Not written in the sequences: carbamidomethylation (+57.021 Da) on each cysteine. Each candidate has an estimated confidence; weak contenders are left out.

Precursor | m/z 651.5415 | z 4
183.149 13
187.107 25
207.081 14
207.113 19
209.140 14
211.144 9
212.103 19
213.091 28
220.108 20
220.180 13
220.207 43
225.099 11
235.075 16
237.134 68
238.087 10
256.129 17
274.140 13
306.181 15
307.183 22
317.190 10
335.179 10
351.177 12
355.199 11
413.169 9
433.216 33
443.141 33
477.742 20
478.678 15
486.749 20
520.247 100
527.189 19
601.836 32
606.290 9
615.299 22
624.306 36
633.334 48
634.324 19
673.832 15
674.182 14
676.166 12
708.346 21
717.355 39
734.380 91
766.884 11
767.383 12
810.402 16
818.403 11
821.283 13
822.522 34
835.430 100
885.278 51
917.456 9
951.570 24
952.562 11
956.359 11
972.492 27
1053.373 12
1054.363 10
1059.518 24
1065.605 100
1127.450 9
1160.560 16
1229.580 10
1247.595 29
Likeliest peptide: M[Oxidation]SGECAPNVSVSVSTSHTTISGGGSR, carrying a sodium ion in place of a proton (+21.982 Da) at an undetermined site (highly likely)
Protein's organism: Homo sapiens
Assignments: 520.247 is y6; 835.430 is y9; 734.380 is y8; 885.278 is b8; 633.334 is y7; 717.355 is y15++; 624.306 is y13++; 433.216 is y5; 1247.595 is y13; 972.492 is y10; 187.107 is int VS; 1059.518 is y11; 615.299 is y13-H2O++; 708.346 is y15-H2O++; 477.742 is y10-H2O++; 486.749 is y10++; 212.103 is int PN; 256.129 is int SVS-H2O; 235.075 is b2; 810.402 is y17++; 1160.560 is y12; 673.832 is y14++; 207.081 is a2; 674.182 is b6; 274.140 is int SVS; 821.283 is b8-CH4SO; 1053.373 is b10-H2O; 767.383 is y16++ 13C; 766.884 is y16++; 225.099 is int SH; 818.403 is y9-NH3; 1229.580 is y13-H2O; 1054.363 is b10-NH3

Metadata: The analysed material came from Plasmodium falciparum D10. Conditions of this sample: strain: D10; material: asexual erythrocytic stage parasites (saponin-isolated); genotype: expressing HA-tagged PfNEDD8; treatment: anti-HA immunoprecipitation; medium: RPMI1640-albumax in human erythrocytes; time: asynchronous culture; extract: anti-HA immunoprecipitate, in-gel trypsin digest. Digested with trypsin. Instrument: Q Exactive HF (fragmentation by HCD).